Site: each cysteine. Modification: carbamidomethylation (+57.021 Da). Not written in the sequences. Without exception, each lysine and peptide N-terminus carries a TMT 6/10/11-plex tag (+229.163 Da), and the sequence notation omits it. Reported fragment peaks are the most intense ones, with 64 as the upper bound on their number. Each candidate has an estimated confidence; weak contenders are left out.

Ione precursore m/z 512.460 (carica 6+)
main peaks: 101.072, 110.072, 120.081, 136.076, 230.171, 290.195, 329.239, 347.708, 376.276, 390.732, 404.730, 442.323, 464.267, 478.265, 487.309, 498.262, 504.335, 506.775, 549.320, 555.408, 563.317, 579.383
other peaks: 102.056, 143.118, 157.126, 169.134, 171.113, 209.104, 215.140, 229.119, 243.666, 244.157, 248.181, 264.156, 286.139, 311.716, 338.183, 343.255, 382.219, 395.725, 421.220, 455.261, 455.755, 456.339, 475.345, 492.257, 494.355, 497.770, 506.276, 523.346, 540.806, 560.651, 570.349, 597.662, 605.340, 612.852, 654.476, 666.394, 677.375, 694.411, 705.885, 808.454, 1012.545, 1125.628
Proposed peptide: VIHDNFGIVEGLM[Oxidation]TTVHAITATQK (85%) / VIHDNFGIVEGLMTTVH[Oxidation]AITATQK (5%)
Same sequence; the site is what is uncertain.
Molecular formula: C131[13C]8H227N33[15N]2O40S
Measured neutral mass: 3068.716 Da
Ions assigned (best match): imm. Q (101.072); imm. E (102.056); imm. H (110.072); imm. F (120.081); GI-28 internal (143.118); GI internal (171.113); HA internal (209.104); IT internal (215.140); VE internal (229.119); cleaved tag (230.171); y2-17(2+) (244.157); VEG internal (286.139); b3(2+) (290.195); b1 (329.239); TVH internal (338.183); b4(2+) (347.708); y1 (376.276); b5-18(2+) (395.725); b5(2+) (404.730); b2 (442.323); b6(2+) (478.265); y2-17 (487.309); b7-18(2+) (497.770); b7-17(2+) (498.262); y2 (504.335); b7(2+) (506.775); b8(2+) (563.317); b3 (579.383); b9(2+) (612.852); b10(2+) (677.375); b4 (694.411); b11(2+) (705.885); b5 (808.454); b7 (1012.545); b8 (1125.628)

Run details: Organism of origin: Mus musculus. Protein digestion was performed with trypsin. Mass spectrometer used: Q Exactive HF.